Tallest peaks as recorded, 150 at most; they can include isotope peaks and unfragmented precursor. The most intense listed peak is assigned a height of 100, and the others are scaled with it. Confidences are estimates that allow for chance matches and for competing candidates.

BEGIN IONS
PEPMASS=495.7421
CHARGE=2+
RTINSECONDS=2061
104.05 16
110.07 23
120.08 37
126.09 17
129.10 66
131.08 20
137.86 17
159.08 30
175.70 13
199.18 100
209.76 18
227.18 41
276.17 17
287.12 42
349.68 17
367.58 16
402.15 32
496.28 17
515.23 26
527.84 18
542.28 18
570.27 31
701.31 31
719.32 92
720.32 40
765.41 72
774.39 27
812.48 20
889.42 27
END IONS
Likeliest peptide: TGIGFLDHM
Estimated confidence: confident
PTMs: none
Formula: C44H67N11O13S
Matched intensity: 44%
Cleavage: one end was not made by the enzyme
Residues whose order the peaks leave open: G4-F5, H8-M9
Labelled peaks: y2 at 287.12; y3 at 402.15; y4 at 515.23; y6 at 719.32; y8 at 889.42; b2 at 159.08; y6-H2O at 701.31; a2 at 131.08; immonium M at 104.05; immonium H at 110.07; immonium F at 120.08; y6 13C at 720.32

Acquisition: The biological source of the sample is Desulfofundulus sp. TPOSR. Recorded for this sample: strain: TPOSR (DSM 110707); genome: GCF_011393055.1; material: cells; treatment: methanol (20 mM) as electron donor; time: mid-exponential phase. The protease used was trypsin. The fragmentation method was HCD, and the measurements were made on Orbitrap Exploris 480.